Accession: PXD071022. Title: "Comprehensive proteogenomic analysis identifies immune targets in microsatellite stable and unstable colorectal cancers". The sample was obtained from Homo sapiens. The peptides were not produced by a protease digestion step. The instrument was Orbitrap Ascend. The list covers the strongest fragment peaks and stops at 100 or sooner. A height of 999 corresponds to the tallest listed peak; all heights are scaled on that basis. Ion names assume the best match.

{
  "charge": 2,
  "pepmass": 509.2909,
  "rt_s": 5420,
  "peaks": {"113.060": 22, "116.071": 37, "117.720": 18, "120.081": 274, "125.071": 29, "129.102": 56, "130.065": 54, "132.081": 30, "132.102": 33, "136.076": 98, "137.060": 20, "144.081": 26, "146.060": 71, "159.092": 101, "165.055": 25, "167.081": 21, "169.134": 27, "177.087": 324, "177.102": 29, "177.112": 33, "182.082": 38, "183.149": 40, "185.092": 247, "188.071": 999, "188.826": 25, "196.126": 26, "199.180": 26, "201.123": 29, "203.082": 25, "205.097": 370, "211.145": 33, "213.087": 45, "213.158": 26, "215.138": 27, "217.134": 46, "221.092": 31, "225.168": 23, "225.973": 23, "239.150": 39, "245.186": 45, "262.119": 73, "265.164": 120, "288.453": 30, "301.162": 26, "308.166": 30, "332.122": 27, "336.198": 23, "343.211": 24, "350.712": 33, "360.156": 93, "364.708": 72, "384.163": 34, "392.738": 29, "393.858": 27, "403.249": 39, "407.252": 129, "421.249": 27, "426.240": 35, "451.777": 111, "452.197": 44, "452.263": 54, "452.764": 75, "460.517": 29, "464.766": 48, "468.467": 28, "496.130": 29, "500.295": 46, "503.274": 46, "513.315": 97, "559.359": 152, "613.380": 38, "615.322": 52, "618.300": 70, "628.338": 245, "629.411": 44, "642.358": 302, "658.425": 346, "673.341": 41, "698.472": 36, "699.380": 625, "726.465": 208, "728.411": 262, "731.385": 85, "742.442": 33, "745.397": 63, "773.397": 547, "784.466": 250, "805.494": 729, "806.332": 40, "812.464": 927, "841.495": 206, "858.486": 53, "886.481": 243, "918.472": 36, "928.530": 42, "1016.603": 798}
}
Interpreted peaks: 177.087 = y2 +SA, 559.359 = y5 +RLI, 658.425 = y6 +V, 805.494 = y7 +F, 451.777 = y8^2+ +P, 213.087 = b2 +DP, 360.156 = b3 +F, 615.322 = b5 +VR, 308.166 = b5^2+, 728.411 = b6 +L, 364.708 = b6^2+, 841.495 = b7 +I, 421.249 = b7^2+, 928.530 = b8 +S, 464.766 = b8^2+, 185.092 = a2, 500.295 = PFVR internal, 613.380 = PFVRL internal, 726.465 = PFVRLI internal, 120.081 = immonium F
Match: DPFVRLISA
Conf.: high, 99%
Other contenders: nothing close
Monoisotopic mass: 1016.5655 Da
Mass error: +1.7 ppm
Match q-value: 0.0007
Observed mass: 1016.567 Da
Order not fixed by the main ion series: none